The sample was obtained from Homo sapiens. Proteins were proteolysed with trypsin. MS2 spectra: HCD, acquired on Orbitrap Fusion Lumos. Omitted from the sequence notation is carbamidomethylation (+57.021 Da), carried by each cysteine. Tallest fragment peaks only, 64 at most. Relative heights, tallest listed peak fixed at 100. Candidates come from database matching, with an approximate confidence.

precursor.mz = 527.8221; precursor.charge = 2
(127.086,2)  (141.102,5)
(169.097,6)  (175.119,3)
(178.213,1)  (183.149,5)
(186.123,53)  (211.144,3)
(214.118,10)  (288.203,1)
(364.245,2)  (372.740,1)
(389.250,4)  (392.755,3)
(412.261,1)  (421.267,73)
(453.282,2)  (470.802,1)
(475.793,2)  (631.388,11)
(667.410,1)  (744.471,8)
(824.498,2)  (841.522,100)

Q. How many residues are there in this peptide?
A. Peptide length = 8 residues.

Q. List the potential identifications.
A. {"NVPLK[+114.0429]TIR": "99%"}

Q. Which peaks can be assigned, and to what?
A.
m/z 175.119: y1 +R
m/z 288.203: y2 +I
m/z 389.250: y3 +T
m/z 631.388: y4 +K[+114.0429]
m/z 744.471: y5 +L
m/z 372.740: y5^2
m/z 841.522: y6 +P
m/z 421.267: y6^2
m/z 470.802: y7^2 +V
m/z 214.118: b2 +NV
m/z 824.498: y6-NH3
m/z 412.261: y6-H2O^2
m/z 186.123: a2
m/z 183.149: int. PL-CO
m/z 211.144: int. PL
m/z 453.282: int. PLK[+114.0429]
m/z 667.410: int. PLK[+114.0429]TI

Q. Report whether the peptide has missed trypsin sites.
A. Zero missed sites.

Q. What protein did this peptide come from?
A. E3 ubiquitin-protein ligase RNF213 (RNF213, Q63HN8), residues 2017 to 2024.